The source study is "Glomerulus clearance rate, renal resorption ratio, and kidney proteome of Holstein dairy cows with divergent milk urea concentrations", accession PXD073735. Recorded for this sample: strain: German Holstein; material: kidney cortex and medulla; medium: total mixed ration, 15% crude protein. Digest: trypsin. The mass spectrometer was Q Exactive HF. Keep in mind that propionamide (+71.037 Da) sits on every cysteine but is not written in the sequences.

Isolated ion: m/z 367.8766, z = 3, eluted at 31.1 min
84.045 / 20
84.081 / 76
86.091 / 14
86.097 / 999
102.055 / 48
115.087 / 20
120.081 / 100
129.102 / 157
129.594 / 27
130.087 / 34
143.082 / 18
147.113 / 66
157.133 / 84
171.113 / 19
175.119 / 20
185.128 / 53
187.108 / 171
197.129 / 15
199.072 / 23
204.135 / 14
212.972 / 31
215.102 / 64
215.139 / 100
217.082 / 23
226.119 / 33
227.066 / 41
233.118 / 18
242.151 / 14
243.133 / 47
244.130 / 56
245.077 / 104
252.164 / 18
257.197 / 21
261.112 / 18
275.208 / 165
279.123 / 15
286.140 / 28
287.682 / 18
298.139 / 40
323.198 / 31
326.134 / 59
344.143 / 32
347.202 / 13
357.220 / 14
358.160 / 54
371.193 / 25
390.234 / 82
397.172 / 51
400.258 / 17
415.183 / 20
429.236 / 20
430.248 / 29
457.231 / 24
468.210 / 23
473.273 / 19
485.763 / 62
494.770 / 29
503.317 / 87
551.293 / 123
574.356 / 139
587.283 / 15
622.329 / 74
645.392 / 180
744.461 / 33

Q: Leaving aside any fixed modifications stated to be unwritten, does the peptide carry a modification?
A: None to report.

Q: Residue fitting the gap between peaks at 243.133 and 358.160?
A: The gap equals 115.027 and corresponds to aspartate (D), which has a residue mass of 115.027.

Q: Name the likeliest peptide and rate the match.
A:
* IEDVAALDKK, 99%

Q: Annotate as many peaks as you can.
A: {"86.097": "immonium L/I", "645.392": "y6", "187.108": "y3-NH3++", "275.208": "y2", "129.102": "y1-H2O", "574.356": "y5", "245.077": "internal-ED", "215.139": "a2", "503.317": "y4", "390.234": "y3", "84.081": "immonium K-NH3", "147.113": "y1", "215.102": "internal-DV", "485.763": "y9-H2O++", "326.134": "internal-EDV-H2O", "244.130": "internal-DK", "358.160": "b3", "102.055": "immonium E", "243.133": "b2", "227.066": "internal-ED-H2O", "130.087": "y1-NH3", "744.461": "y7", "344.143": "internal-EDV", "323.198": "y6++", "430.248": "y8++", "494.770": "y9++", "286.140": "internal-DVA", "129.594": "y2-NH3++", "371.193": "internal-AALD", "457.231": "b4", "217.082": "internal-ED-CO", "257.197": "y2-H2O", "115.087": "internal-AA-CO", "429.236": "a4", "415.183": "internal-EDVA", "84.045": "immonium E-H2O", "171.113": "internal-VA", "143.082": "internal-AA", "252.164": "y4++", "287.682": "y5++"}
Further peaks fit a co-eluting peptide: LAGFTAR/2 at m/z 368.21, with y1 175.119, b2 185.128, b3 242.151, y3 347.202, y5 551.293, y6 622.329